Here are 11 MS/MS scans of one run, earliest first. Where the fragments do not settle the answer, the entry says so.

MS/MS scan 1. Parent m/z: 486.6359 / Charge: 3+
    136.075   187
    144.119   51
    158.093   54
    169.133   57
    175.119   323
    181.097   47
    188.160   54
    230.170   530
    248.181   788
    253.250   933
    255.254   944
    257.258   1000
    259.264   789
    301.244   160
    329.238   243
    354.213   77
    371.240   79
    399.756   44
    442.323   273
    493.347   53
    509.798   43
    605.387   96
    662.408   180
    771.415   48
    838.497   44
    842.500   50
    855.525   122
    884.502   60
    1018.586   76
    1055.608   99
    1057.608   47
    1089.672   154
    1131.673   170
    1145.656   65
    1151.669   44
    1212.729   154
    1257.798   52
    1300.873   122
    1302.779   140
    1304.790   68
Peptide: [TMT6plex]-VLK[Succinyl]AGGTTLIR
Reliability: 0.75
Fragment ions: 175.119 y1 | 329.238 b1 | 442.323 b2 | 371.240 b4^2 | 1057.608 b8 | 158.093 y1-17 | 301.244 a1 | 230.170 intact tag

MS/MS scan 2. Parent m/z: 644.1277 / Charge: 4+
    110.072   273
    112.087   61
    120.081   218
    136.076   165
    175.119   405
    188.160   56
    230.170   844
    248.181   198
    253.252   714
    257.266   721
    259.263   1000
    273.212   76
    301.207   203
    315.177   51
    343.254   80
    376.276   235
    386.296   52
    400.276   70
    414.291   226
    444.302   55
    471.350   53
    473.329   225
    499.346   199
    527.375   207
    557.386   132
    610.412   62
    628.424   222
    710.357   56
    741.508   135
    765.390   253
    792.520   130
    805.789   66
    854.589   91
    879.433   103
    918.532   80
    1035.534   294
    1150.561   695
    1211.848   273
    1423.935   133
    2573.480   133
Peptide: not identified

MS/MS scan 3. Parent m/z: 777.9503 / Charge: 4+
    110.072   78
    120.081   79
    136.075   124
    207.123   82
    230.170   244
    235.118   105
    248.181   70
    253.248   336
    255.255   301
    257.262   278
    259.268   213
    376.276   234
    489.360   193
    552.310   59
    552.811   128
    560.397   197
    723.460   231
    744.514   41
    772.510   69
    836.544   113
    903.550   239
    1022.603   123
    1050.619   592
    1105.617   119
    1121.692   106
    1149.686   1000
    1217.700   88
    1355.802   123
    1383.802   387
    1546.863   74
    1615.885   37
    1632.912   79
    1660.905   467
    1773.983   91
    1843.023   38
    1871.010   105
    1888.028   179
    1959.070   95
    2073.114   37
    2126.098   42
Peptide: [TMT6plex]-K[TMT6plex]NAMFVPHYNLNANSIIYALK[TMT6plex]
Reliability: 0.99
Monoisotopic mass: 3107.7563 Da
Error: +5.1 ppm
Matched intensity: 75%
Residues whose order the peaks leave open: K1-A3, P7-H8, S15-I16
Fragment ions: 376.276 y1 | 489.360 y2 | 560.397 y3 | 723.460 y4 | 836.544 y5 | 772.510 b3 | 903.550 b4 | 1050.619 b5 | 1149.686 b6 | 1383.802 b8 | 1546.863 b9 | 1660.905 b10 | 1773.983 b11 | 1888.028 b12 | 1959.070 b13 | 2073.114 b14 | 1871.010 b12-17 | 744.514 a3 | 1121.692 a6 | 1355.802 a8 | 1632.912 a10 | 207.123 int PH-28 | 235.118 int PH | 110.072 immonium H | 120.081 immonium F | 136.075 immonium Y | 230.170 intact tag

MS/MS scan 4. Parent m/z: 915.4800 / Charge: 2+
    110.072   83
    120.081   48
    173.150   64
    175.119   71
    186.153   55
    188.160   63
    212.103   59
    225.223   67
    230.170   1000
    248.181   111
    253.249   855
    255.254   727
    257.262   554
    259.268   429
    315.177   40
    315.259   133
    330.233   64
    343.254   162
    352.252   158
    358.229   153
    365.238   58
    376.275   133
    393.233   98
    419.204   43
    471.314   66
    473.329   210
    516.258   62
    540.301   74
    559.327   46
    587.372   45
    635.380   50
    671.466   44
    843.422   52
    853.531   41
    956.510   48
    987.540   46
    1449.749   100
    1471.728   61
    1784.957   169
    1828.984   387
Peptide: [TMT6plex]-YFW[Oxidation]TLVNQPNFR
Reliability: 0.40
Fragment ions: 175.119 y1 | 987.540 y8 | 393.233 b1 | 540.301 b2 | 843.422 b4 | 956.510 b5 | 419.204 y3-17 | 516.258 y4-17 | 365.238 a1 | 120.081 immonium F | 230.170 intact tag

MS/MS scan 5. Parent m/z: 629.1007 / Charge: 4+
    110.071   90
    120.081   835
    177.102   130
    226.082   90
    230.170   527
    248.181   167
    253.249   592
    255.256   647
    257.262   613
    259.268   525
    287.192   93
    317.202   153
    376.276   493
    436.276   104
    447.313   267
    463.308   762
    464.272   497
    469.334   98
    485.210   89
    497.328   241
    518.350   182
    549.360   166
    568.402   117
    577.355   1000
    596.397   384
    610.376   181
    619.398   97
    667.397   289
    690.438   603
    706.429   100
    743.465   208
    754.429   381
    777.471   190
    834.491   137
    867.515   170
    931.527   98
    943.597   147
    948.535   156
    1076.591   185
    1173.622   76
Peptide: [TMT6plex]-SFLLSGNQNQQSILSGFSK[TMT6plex]
Reliability: 0.99
Monoisotopic mass: 2512.3691 Da
Error: +1.8 ppm
Matched intensity: 58%
Residues whose order the peaks leave open: N9-I13
Fragment ions: 376.276 y1 | 463.308 y2 | 610.376 y3 | 667.397 y4 | 754.429 y5 | 867.515 y6 | 317.202 b1 | 464.272 b2 | 577.355 b3 | 690.438 b4 | 777.471 b5 | 834.491 b6 | 948.535 b7 | 1076.591 b8 | 436.276 a2 | 549.360 a3 | 485.210 int NQNQ | 120.081 immonium F | 230.170 intact tag

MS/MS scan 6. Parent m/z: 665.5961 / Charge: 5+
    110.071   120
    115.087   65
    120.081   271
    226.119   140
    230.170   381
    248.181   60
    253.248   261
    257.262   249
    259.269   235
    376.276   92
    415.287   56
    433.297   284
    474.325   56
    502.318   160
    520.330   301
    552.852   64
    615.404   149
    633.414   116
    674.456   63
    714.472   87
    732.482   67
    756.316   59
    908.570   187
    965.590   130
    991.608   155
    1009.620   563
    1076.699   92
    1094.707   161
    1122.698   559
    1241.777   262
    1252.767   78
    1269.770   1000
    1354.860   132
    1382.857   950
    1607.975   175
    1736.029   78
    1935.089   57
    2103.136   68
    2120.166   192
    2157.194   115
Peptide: not identified

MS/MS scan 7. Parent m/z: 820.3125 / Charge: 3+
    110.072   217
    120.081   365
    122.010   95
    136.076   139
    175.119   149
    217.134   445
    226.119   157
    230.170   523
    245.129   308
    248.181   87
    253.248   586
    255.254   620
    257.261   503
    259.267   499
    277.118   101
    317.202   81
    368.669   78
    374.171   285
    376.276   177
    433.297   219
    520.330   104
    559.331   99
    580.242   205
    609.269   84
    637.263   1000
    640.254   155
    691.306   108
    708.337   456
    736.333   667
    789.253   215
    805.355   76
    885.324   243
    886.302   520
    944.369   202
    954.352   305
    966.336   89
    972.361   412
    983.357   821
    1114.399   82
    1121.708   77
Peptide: [+229.1629]-SC[+45.9877]NGVC[+45.9877]SPFEMPPC[+45.9877]GTSAC[+45.9877]R
Reliability: 0.90
Fragment ions: 175.119 y1 | 640.254 y6 | 789.253 y7 | 886.302 y8 | 983.357 y9 | 1114.399 y10 | 317.202 b1 | 580.242 b3 | 637.263 b4 | 736.333 b5 | 885.324 b6 | 972.361 b7 | 966.336 y9-17 | 954.352 b7-18 | 609.269 a4 | 708.337 a5 | 944.369 a7 | 217.134 int PF-28 | 245.129 int PF | 277.118 int FE | 374.171 int PFE | 120.081 immonium F | 230.170 intact tag

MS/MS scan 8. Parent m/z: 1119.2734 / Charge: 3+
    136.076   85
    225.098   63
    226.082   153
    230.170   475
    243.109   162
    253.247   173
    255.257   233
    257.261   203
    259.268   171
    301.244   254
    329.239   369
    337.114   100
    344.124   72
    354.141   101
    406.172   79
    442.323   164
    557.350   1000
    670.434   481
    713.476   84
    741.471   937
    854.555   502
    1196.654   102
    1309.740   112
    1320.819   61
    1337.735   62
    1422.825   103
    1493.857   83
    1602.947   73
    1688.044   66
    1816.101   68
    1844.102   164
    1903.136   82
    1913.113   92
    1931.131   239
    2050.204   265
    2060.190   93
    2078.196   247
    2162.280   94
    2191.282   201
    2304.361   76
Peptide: [TMT6plex]-VLDLAIPVNRPGQLQSFLLSGNQNQQNY
Reliability: 0.90
Monoisotopic mass: 3354.7887 Da
Error: +2.9 ppm
Matched intensity: 77%
Residues whose order the peaks leave open: P7-R10, P11-Q13, L14-Q15, S20-Y28
Fragment ions: 329.239 b1 | 442.323 b2 | 557.350 b3 | 670.434 b4 | 741.471 b5 | 854.555 b6 | 1320.819 b10 | 1602.947 b13 | 1844.102 b15 | 1931.131 b16 | 2078.196 b17 | 2191.282 b18 | 2304.361 b19 | 406.172 y3-18 | 1913.113 b16-18 | 2060.190 b17-18 | 301.244 a1 | 713.476 a5 | 1816.101 a15 | 1903.136 a16 | 2050.204 a17 | 243.109 int NQ | 136.076 immonium Y | 230.170 intact tag

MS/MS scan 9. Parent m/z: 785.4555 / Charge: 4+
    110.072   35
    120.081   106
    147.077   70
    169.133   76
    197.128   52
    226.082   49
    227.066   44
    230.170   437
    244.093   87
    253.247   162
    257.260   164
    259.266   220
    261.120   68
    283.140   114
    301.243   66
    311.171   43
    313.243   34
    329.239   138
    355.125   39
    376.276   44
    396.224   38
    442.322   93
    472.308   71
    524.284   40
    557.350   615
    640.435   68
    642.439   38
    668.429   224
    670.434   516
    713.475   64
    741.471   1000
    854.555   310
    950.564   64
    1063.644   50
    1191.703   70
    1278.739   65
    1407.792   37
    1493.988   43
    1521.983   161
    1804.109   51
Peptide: [TMT6plex]-VLDLAIPVNK[TMT6plex]PGQLQSFLLSGTQNQ
Reliability: 0.90
Monoisotopic mass: 3137.7854 Da
Error: +2.4 ppm
Matched intensity: 80%
Residues whose order the peaks leave open: P7-K10, P11-Q13, L14-Q23
Fragment ions: 147.077 y1 | 261.120 y2 | 329.239 b1 | 442.322 b2 | 557.350 b3 | 670.434 b4 | 741.471 b5 | 854.555 b6 | 1521.983 b10 | 1804.109 b13 | 244.093 y2-17 | 301.243 a1 | 642.439 a4 | 713.475 a5 | 1493.988 a10 | 169.133 int PV-28 | 197.128 int PV | 283.140 int PGQ | 311.171 int PVN | 396.224 int PGQL | 472.308 int NK[TMT6plex] | 524.284 int PGQLQ | 668.429 int PVNK[TMT6plex] | 120.081 immonium F | 230.170 intact tag

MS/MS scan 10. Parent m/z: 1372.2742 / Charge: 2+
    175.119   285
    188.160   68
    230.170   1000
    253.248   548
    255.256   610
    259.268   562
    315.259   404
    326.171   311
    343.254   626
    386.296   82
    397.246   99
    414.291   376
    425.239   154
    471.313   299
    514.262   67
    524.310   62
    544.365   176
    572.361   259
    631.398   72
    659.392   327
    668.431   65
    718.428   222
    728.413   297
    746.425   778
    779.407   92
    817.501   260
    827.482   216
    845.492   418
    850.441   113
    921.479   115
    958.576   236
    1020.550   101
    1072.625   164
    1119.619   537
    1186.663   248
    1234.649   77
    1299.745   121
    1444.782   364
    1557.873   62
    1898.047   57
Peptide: [TMT6plex]-LAGTSSVINNLPLDVVAATFNLQ[Deamidated]R
Reliability: 0.70
Alternatives: [TMT6plex]-LAGTSSVINNLPLDVVAATFN[Deamidated]LQR (0.25)
Fragment ions under the best match: 175.119 y1 | 779.407 y6 | 850.441 y7 | 921.479 y8 | 1020.550 y9 | 1119.619 y10 | 1234.649 y11 | 1444.782 y13 | 1557.873 y14 | 343.254 b1 | 414.291 b2 | 471.313 b3 | 572.361 b4 | 659.392 b5 | 746.425 b6 | 845.492 b7 | 958.576 b8 | 1072.625 b9 | 1186.663 b10 | 1299.745 b11 | 514.262 y4-17 | 728.413 b6-18 | 827.482 b7-18 | 315.259 a1 | 386.296 a2 | 544.365 a4 | 631.398 a5 | 718.428 a6 | 817.501 a7 | 326.171 int PLD | 425.239 int PLDV | 524.310 int PLDVV | 230.170 intact tag

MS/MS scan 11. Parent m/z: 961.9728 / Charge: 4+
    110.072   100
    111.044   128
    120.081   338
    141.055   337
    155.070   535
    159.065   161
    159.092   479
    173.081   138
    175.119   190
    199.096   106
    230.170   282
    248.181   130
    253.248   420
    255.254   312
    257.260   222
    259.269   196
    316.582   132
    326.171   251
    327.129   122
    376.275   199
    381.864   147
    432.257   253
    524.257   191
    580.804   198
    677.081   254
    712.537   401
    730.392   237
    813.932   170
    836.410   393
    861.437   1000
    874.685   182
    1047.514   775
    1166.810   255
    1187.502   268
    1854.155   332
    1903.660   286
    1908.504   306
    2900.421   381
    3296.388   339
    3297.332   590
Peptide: [+229.1629]-GNLDTMWLETLMALIGEQFGDSEDIC[+45.9877]GVVASVR
Reliability: 0.60
Fragment ions: 175.119 y1 | 432.257 y4 | 836.410 y8 | 730.392 b5 | 861.437 b6 | 1047.514 b7 | 524.257 y10-17^2 | 120.081 immonium F | 159.092 immonium W | 230.170 intact tag

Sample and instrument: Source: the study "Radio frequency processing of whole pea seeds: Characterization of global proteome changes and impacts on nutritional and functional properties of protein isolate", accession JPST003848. Species of origin: Lathyrus oleraceus subsp. oleraceus. The sample: material: seed protein isolate. Peptides were generated by digestion with trypsin. What were the spectra measured on? Q Exactive.